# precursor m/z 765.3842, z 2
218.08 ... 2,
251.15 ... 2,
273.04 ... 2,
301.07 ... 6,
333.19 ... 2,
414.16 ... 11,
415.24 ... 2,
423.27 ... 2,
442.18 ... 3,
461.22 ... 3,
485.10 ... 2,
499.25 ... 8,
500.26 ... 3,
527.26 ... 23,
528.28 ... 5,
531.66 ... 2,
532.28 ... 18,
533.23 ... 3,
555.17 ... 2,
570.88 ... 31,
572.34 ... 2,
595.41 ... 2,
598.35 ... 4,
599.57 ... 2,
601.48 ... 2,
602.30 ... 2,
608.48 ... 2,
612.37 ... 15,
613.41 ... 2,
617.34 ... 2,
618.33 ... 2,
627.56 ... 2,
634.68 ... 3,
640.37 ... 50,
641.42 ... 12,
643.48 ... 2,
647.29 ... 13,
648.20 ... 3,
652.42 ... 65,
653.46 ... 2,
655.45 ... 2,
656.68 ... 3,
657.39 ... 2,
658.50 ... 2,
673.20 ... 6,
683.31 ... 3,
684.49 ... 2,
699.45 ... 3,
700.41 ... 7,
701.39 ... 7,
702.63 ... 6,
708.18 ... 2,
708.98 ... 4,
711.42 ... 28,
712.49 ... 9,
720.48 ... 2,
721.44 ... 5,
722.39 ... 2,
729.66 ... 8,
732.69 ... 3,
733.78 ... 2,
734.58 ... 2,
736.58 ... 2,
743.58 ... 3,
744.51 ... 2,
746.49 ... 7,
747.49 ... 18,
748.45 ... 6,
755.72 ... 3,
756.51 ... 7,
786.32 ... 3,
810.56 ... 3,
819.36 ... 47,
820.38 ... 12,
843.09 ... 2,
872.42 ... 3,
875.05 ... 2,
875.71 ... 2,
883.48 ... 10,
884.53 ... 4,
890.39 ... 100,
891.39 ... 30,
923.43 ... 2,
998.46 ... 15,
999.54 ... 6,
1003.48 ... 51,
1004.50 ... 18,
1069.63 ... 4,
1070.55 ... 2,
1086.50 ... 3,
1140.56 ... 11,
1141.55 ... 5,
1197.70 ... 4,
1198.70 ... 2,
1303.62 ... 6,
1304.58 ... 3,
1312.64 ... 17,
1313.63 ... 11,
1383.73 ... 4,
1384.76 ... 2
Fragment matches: 333.19 -> y3, 461.22 -> y5, 499.25 -> a4, 527.26 -> b4, 528.28 -> b4 M+1, 532.28 -> y6, 533.23 -> y6 M+1, 570.88 -> y12^2+, 612.37 -> a5, 640.37 -> b5, 641.42 -> b5 M+1, 647.29 -> y7, 648.20 -> y7 M+1, 652.42 -> y13^2+, 708.98 -> y14^2+, 711.42 -> b6, 712.49 -> b6 M+1, 756.51 -> p-H2O^2+, 819.36 -> y9, 820.38 -> y9 M+1, 872.42 -> y10-H2O, 883.48 -> b8, 884.53 -> b8 M+1, 890.39 -> y10, 891.39 -> y10 M+1, 998.46 -> b9, 999.54 -> b9 M+1, 1003.48 -> y11, 1004.50 -> y11 M+1, 1069.63 -> b10, 1070.55 -> b10 M+1, 1140.56 -> y12, 1141.55 -> y12 M+1, 1197.70 -> b12, 1198.70 -> b12 M+1, 1303.62 -> y13, 1304.58 -> y13 M+1, 1312.64 -> b13, 1313.63 -> b13 M+1, 1383.73 -> b14, 1384.76 -> b14 M+1
Interpretation: LIYHIAGDDAGADAK - confident
PTMs: none
Elemental formula: C67H104N18O23
Mass error: +1.1 ppm
Matched intensity: 77%
Bond coverage: 12 of 14
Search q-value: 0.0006
Protein: Threonine synthase (SAMN02745229_03734, A0A1M6EI46)
Residues: 333-347
Neutral mass: 1528.754 Da
Order not shown by the fragments: G7-D8, G11-A12

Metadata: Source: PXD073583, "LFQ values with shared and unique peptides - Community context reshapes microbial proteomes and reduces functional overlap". Cell pellets sonicated, proteins separated by SDS-PAGE with in-gel digestion, or S-Trap plus basic pH reversed-phase fractionation for pairwise pellets; supernatants enriched with StrataClean beads then gel. C18 nanoLC, CID data-dependent MS/MS on LTQ Orbitrap, Velos Pro or Elite. Experimental condition: medium: YCFA medium. Cleavage enzyme: trypsin. How were the ions fragmented? By CID. Fragments were measured at unit resolution, so match them within 0.5 m/z.